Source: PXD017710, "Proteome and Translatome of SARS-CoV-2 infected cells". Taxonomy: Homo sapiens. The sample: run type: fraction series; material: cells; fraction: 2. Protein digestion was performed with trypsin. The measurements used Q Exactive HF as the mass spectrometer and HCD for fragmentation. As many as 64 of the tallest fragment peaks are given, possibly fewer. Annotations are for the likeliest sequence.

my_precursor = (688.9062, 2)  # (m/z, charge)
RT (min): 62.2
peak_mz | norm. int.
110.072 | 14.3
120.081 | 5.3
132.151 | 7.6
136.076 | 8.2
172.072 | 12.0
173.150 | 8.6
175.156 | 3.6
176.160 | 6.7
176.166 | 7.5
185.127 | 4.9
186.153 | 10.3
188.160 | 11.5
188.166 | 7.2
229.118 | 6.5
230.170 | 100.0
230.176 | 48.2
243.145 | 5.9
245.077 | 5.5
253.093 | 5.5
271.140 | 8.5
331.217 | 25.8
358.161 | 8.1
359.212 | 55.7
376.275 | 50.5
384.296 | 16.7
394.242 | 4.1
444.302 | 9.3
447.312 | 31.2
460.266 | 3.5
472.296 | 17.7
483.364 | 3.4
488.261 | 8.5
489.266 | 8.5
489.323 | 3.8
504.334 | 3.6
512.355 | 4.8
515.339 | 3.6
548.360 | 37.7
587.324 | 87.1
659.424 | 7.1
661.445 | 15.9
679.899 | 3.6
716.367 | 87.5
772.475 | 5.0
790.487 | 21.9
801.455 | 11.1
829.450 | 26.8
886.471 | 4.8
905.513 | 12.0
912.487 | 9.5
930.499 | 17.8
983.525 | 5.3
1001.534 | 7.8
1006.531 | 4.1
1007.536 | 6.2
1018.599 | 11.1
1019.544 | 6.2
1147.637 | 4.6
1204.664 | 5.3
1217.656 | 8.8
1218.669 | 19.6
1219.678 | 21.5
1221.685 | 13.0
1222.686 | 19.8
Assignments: {"229.118": "LD internal", "230.170": "intact tag", "245.077": "DE internal", "331.217": "a1", "358.161": "LDE internal", "359.212": "b1", "376.275": "y1", "444.302": "a2", "447.312": "y2", "472.296": "b2", "548.360": "y3", "587.324": "b3", "661.445": "y4", "679.899": "precursor-H2O++", "716.367": "b4", "772.475": "y5-H2O", "790.487": "y5", "801.455": "a5", "829.450": "b5", "905.513": "y6", "912.487": "b6-H2O", "930.499": "b6", "983.525": "b7-H2O", "1001.534": "b7", "1018.599": "y7"}
Match: (tmt)-ELDEITAK(tmt) (confidence 0.99)
PTMs: a TMT 6/10/11-plex tag on the N-terminus and a TMT 6/10/11-plex tag on K8
Precursor mass error: +1.0 ppm
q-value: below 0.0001
Species: Homo sapiens